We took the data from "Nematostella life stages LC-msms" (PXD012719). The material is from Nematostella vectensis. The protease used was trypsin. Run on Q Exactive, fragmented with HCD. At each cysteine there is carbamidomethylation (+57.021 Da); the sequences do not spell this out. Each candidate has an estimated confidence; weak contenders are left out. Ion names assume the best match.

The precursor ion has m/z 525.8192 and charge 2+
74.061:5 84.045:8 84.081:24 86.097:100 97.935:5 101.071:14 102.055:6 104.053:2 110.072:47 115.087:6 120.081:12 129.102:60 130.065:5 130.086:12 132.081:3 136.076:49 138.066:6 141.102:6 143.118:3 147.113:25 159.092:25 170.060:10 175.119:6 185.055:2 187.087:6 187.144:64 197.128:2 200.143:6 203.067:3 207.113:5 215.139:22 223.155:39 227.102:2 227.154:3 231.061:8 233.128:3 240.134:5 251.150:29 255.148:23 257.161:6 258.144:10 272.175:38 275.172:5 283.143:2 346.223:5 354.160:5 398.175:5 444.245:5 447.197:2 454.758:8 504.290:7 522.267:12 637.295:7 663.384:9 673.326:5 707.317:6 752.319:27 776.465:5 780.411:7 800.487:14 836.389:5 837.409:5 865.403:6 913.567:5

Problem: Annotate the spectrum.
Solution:
- imm E-H2O, 84.045
- imm K-NH3, 84.081
- imm L/I, 86.097
- imm Q, 101.071
- imm E, 102.055
- imm H, 110.072
- y(1)-H2O, 129.102
- y(1)-NH3, 130.086
- y(1), 147.113
- a(2), 223.155
- b(2), 251.150
- y(2)-H2O, 257.161
- y(2)-NH3, 258.144
- y(2), 275.172
- b(3)-H2O, 346.223
- b(6), 663.384
- b(7), 776.465
- y(7), 800.487
- y(8), 913.567

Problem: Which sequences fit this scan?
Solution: HILEGLLQK (99%)

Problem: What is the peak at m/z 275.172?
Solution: At m/z 275.172 the ion is y(2), which denotes the last 2 residues (QK), charge 1+.

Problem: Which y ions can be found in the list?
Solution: y1, y2, y7 and y8.